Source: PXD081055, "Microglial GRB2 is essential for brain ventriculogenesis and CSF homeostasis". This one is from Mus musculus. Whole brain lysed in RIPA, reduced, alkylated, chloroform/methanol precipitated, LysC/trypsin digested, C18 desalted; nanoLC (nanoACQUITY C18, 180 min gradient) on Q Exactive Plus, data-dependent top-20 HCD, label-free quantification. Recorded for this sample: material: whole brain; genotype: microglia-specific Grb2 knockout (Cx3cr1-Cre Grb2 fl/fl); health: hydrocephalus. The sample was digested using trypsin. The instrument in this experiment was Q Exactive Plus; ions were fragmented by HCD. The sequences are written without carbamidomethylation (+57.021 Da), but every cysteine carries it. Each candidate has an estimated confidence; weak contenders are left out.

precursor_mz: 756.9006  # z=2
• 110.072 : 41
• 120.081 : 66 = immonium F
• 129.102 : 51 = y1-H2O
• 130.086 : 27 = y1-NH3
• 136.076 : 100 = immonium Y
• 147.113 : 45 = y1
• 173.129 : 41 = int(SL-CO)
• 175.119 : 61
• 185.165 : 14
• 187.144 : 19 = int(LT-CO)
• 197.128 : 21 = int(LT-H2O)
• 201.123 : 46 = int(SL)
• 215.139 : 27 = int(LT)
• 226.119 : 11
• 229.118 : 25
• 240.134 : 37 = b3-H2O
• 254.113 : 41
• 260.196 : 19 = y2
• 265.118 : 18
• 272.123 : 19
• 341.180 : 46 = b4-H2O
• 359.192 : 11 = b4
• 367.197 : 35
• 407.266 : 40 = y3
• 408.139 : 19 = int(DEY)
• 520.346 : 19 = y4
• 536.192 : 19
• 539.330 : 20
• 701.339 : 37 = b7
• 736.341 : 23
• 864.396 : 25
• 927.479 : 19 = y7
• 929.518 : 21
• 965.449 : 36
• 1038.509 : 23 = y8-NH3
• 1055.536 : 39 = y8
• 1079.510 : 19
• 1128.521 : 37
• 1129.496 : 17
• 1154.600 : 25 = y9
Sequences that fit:
  GSLTVQDEYIFLK - firm, 99%
Mods: none | Elemental formula: C70H109N15O22 | Monoisotopic mass: 1511.7872 Da | Mass error: -0.3 ppm | Matched intensity: 62% | Bond coverage: 8 of 12 | Source protein: VPS10 domain-containing receptor SorCS2 (Sorcs2, Q9EPR5) | Species: Mus musculus | Neutral mass: 1511.787 Da | Residues whose order the peaks leave open: G1-T4, E8-Y9